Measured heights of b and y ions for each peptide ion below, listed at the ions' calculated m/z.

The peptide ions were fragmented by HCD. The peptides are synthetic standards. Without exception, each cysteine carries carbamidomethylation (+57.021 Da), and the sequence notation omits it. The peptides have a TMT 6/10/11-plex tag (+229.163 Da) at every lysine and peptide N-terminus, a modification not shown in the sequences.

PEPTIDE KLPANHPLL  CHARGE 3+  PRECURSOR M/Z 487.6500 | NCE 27
245.186,3 (y2+)
294.218,1 (b1++)
342.239,28 (y3+)
350.760,3 (b2++)
434.805,2 (b4++)
491.826,34 (b5++)
560.356,100 (b6++)
982.645,3 (b5+)

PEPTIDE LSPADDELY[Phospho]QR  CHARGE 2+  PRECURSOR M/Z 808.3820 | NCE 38
175.119,54 (y1+)
303.178,11 (y2+)
343.254,100 (b1+)
430.286,89 (b2+)
527.339,2 (b3+)
546.207,12 (y3+)
593.742,3 (y9++)
598.376,13 (b4+)
659.291,28 (y4+)
713.403,46 (b5+)
788.334,24 (y5+)
828.430,54 (b6+)
903.361,50 (y6+)
957.473,43 (b7+)
1018.388,12 (y7+)
1070.557,21 (b8+)
1089.425,15 (y8+)
1186.478,40 (y9+)
1273.510,26 (y10+)
1313.586,6 (b9+)
1441.645,10 (b10+)

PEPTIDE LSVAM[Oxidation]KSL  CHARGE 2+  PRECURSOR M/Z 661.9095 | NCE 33
343.254,100 (b1+)
430.286,50 (b2+)
529.355,50 (b3+)
596.362,25 (b7++)
600.392,25 (b4+)
980.565,25 (y7+)
1104.685,50 (b6+)

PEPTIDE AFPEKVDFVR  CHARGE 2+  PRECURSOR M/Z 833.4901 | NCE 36
175.119,54 (y1+)
274.187,4 (y2+)
301.207,65 (b1+)
421.256,100 (y3+)
448.276,54 (b2+)
496.808,6 (y6++)
536.283,9 (y4+)
609.856,19 (y8++)
623.366,41 (b7++)
674.371,10 (b4+)
683.390,18 (y9++)
696.900,17 (b8++)
746.434,15 (b9++)
992.609,13 (y6+)
1031.629,5 (b5+)
1130.697,6 (b6+)
1218.704,68 (y8+)
1245.724,53 (b7+)
1365.773,23 (y9+)
1392.793,10 (b8+)
1491.861,48 (b9+)

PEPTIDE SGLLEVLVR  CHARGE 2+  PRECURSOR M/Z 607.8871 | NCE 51
175.119,84 (y1+)
274.187,11 (y2+)
317.202,16 (b1+)
374.224,38 (b2+)
387.271,7 (y3+)
486.340,20 (y4+)
487.308,93 (b3+)
600.392,69 (b4+)
615.382,4 (y5+)
729.434,100 (b5+)
828.503,10 (b6+)
841.551,1 (y7+)
898.572,3 (y8+)

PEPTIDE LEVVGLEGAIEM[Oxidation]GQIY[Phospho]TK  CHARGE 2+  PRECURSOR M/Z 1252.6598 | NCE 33
343.254,31 (b1+)
376.276,48 (y1+)
472.297,70 (b2+)
477.323,35 (y2+)
571.365,89 (b3+)
670.434,100 (b4+)
720.353,48 (y3+)
727.455,44 (b5+)
833.437,23 (y4+)
840.539,57 (b6+)
969.582,68 (b7+)
1018.517,33 (y6+)
1026.603,21 (b8+)
1097.640,46 (b9+)
1165.553,16 (y7+)
1210.724,38 (b10+)
1294.595,10 (y8+)
1339.767,26 (b11+)
1407.679,8 (y9+)
1486.802,5 (b12+)
1535.738,14 (y11+)
1664.780,7 (y12+)
1671.882,5 (b14+)
1784.967,5 (b15+)
1834.886,10 (y14+)

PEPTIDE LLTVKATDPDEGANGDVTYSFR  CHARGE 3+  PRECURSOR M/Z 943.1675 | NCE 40
175.119,41 (y1+)
322.187,4 (y2+)
343.254,61 (b1+)
409.219,10 (y3+)
456.338,24 (b2+)
507.360,18 (b5++)
542.878,11 (b6++)
557.386,31 (b3+)
572.283,6 (y4+)
593.402,5 (b7++)
650.916,100 (b8++)
656.454,17 (b4+)
673.330,6 (y5+)
699.442,4 (b9++)
756.956,20 (b10++)
772.399,53 (y6+)
944.447,7 (y8+)
1058.490,6 (y9+)
1186.549,21 (y11+)
1315.591,25 (y12+)
1527.671,42 (y14+)

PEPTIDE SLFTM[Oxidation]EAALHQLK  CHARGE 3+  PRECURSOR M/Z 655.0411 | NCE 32
376.276,47 (y1+)
377.742,87 (y4++)
430.286,7 (b2+)
434.284,13 (y5++)
469.803,13 (y6++)
489.360,73 (y2+)
505.321,13 (y7++)
577.355,13 (b3+)
617.418,100 (y3+)
673.852,20 (b10++)
678.402,13 (b4+)
737.882,20 (b11++)
754.477,60 (y4+)
825.438,7 (b5+)
867.561,13 (y5+)
938.598,7 (y6+)
954.480,13 (b6+)
1025.517,13 (b7+)
1096.555,33 (b8+)
1209.639,33 (b9+)